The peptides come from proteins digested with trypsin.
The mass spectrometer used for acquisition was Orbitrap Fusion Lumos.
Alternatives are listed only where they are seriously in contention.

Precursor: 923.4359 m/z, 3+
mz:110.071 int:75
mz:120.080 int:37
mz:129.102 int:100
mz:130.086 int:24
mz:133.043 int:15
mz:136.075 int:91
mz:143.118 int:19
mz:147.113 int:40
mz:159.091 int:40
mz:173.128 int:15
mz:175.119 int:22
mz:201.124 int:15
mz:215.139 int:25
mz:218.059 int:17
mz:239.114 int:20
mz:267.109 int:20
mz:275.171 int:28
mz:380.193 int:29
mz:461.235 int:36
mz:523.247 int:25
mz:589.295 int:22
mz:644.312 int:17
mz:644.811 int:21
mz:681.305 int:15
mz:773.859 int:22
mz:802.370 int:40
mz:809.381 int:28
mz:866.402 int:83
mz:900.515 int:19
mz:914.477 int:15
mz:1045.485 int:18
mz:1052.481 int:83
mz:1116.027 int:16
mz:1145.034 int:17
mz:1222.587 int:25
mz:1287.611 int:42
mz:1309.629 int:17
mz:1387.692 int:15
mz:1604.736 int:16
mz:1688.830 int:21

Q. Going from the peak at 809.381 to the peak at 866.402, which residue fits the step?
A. The step is 57.021; glycine (G) has residue mass 57.021 and matches it.

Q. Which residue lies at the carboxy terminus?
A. K (lysine).

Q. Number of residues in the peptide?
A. A total of 25 residues.

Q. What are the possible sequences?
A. IEHTGFRPSFDVC[+57.0215]GIWGGYQGEGAK
Conf.: secure

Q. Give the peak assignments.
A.
129.10 y1-H2O
136.08 imm Y
1052.48 y10
866.40 y9
110.07 imm H
1287.61 b11
147.11 y1
159.09 imm W
802.37 b14 2+
120.08 imm F
461.24 y5
380.19 b3
275.17 y3
809.38 y8
215.14 a2
1222.59 y12
130.09 y1-NH3
773.86 b13 2+
589.30 y6
644.81 b11 2+ 13C
239.11 int(HT)
267.11 int(EH)
644.31 b11 2+
218.06 int(C[+57.0215]G)
1116.03 y20 2+
201.12 y2-NH3
133.04 imm C(cam)

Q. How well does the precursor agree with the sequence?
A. The calculated value is m/z 923.4344, and the resulting error is +1.7 ppm.

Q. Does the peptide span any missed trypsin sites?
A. No site was missed.

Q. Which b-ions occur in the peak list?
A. b3, b11, b13 and b14.